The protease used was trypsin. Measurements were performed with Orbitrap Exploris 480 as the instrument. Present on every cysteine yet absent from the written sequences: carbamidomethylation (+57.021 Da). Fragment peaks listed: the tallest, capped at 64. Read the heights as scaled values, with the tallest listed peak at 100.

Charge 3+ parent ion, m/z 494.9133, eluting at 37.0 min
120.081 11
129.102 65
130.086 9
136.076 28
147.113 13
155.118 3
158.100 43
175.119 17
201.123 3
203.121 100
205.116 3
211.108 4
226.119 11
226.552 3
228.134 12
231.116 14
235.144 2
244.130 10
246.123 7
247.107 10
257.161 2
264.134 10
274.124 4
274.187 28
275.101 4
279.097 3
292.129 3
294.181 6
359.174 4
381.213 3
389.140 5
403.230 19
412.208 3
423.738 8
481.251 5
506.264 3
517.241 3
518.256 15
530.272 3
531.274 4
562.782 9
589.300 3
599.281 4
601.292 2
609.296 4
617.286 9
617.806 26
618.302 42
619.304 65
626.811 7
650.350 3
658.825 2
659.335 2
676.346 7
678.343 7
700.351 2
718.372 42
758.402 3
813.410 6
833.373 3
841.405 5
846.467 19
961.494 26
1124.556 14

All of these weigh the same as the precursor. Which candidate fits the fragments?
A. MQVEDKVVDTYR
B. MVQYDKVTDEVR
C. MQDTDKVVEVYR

B. b and y ions matched: 5 for A, 16 for B and 2 for C.

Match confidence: very strong
Marked peaks: 175.119: y1, 274.187: y2, 403.230: y3, 518.256: y4, 619.304: y5, 718.372: y6, 846.467: y7, 423.738: y7(2+), 961.494: y8, 481.251: y8(2+), 1124.556: y9, 562.782: y9(2+), 626.811: y10(2+), 676.346: y11(2+), 231.116: b2, 359.174: b3, 257.161: y2-NH3, 601.292: y5-H2O, 617.806: y10-H2O(2+), 618.302: y10-NH3(2+), 203.121: a2, 201.123: internal VT, 228.134: internal VQ, 244.130: internal DK, 264.134: internal QY-CO, 279.097: internal YD, 292.129: internal QY, 506.264: internal YDKV, 136.076: immonium Y